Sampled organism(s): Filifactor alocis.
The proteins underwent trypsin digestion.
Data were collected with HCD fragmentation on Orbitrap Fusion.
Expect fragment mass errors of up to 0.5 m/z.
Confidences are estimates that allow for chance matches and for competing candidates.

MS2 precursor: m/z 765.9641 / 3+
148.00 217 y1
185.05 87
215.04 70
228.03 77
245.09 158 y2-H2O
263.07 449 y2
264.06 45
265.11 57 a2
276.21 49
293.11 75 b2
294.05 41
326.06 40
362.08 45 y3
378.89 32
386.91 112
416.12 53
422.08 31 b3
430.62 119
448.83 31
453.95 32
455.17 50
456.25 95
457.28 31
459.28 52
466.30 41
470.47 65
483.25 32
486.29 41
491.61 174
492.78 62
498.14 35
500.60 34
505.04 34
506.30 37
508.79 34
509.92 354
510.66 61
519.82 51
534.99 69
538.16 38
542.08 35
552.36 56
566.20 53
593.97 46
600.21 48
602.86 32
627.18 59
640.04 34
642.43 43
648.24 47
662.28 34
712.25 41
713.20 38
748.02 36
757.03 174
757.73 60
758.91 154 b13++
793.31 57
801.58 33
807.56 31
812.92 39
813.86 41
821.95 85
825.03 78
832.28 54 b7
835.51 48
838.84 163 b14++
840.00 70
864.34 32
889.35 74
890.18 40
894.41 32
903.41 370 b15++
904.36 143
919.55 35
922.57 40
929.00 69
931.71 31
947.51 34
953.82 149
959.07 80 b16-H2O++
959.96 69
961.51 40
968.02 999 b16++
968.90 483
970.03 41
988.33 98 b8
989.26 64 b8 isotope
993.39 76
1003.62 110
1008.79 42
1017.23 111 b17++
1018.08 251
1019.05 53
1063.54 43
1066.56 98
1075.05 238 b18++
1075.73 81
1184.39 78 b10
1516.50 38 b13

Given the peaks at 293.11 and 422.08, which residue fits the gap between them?
That is a gap of 128.97, so it matches glutamate (E) (residue mass 129.04).

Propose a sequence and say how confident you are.
YEEGDTHRPVGC[Carbamidomethyl]DC[Carbamidomethyl]EEVDE, probability 0.99

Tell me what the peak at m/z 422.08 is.
The identity of the m/z 422.08 peak is b3: the first 3 residues (YEE), charge 1+.

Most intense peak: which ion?
Assignment for m/z 968.02: b16++, i.e. the first 16 residues (YEEGDTHRPVGCDCEE), charge 2+.

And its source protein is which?
Ferredoxin--NADP+ reductase, subunit alpha (HMPREF0389_00043, D6GR39), residues 280 to 298.

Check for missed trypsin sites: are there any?
No site was missed.